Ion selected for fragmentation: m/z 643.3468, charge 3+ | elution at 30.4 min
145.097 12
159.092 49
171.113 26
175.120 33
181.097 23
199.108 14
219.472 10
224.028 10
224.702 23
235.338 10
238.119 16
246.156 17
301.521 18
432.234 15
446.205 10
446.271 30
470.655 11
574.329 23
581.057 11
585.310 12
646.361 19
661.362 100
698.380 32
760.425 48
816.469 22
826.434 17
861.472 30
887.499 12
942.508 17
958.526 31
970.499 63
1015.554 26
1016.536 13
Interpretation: IAERLDQSGPTVSQTVAR [high, 99%]
Modified residues: none
Formula: C80H138N26O29
Monoisotopic mass: 1927.0123 Da
Precursor mass error: +3.2 ppm
Intensity explained: 64%
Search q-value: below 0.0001
Peak labels: [(171.113, "internal VA"), (175.120, "y1"), (181.097, "internal PT-H2O"), (199.108, "internal PT"), (246.156, "y2"), (446.271, "y4"), (574.329, "y5"), (661.362, "y6"), (698.380, "b6"), (760.425, "y7"), (826.434, "b7"), (861.472, "y8"), (958.526, "y9"), (970.499, "b9"), (1015.554, "y10")]

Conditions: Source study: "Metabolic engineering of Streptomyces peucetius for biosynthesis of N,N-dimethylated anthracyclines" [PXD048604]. The sample was sourced from Streptomyces peucetius subsp. caesius. Peptides were generated by digestion with trypsin. Acquired on Q Exactive HF with HCD.